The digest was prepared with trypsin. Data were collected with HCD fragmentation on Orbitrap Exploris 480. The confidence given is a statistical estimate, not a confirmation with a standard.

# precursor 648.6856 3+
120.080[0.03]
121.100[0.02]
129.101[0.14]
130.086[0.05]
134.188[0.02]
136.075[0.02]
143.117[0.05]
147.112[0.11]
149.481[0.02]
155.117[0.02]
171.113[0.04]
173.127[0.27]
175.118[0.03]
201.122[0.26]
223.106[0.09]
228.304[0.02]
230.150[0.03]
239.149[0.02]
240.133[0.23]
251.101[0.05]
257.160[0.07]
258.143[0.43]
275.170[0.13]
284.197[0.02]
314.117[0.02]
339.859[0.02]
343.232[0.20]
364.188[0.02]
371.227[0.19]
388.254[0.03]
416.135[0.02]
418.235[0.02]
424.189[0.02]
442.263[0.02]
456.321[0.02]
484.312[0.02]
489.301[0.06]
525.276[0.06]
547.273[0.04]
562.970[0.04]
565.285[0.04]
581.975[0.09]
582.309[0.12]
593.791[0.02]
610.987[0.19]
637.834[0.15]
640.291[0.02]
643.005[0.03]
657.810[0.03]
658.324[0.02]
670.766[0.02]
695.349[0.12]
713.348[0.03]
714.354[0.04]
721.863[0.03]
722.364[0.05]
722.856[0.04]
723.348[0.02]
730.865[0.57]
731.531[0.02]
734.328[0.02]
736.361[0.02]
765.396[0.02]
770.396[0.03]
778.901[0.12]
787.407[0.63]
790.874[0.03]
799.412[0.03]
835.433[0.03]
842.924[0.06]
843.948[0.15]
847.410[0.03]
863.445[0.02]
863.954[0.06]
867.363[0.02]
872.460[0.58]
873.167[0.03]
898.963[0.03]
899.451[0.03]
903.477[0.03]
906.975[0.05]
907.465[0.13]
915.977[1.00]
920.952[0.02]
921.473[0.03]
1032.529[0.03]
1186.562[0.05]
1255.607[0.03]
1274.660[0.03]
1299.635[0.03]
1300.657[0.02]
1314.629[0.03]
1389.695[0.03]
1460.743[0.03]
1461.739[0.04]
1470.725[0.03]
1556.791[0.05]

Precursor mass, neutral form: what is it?
1943.035 Da [(m/z − 1.00728) × 3].

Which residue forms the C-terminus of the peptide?
K, lysine.

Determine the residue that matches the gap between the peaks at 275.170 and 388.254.
The gap is 113.084, which matches leucine or isoleucine (L/I), residue mass 113.084.

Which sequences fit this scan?
ISGLIADNKEREETIQK
Match confidence: confident, 99%
Other contenders: none in contention

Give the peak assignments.
  129.10 y1-H2O
  130.09 y1-NH3
  143.12 internal GL-CO
  147.11 y1
  171.11 internal GL
  173.13 a2
  201.12 b2
  230.15 a3
  240.13 b3-H2O
  257.16 y2-H2O
  258.14 b3
  275.17 y2
  284.20 internal GLI
  343.23 a4
  371.23 b4
  388.25 y3
  484.31 b5
  489.30 y4
  562.97 y14 3+
  581.98 y15 3+
  582.31 y15 3+ isotope
  610.99 y16 3+
  637.83 y10 2+
  643.01 precursor-NH3 3+
  695.35 y11 2+
  721.86 y12-H2O 2+
  722.36 y12-NH3 2+
  730.87 y12 2+
  778.90 b14 2+
  787.41 y13 2+
  835.43 b15 2+
  843.95 y14 2+
  863.45 y15-H2O 2+
  863.95 y15-NH3 2+
  872.46 y15 2+
  903.48 y7
  906.98 y16-H2O 2+
  907.47 y16-NH3 2+
  915.98 y16 2+
  1032.53 y8
  1274.66 y10
  1389.70 y11
  1460.74 y12
  1461.74 y12 isotope
  1556.79 b14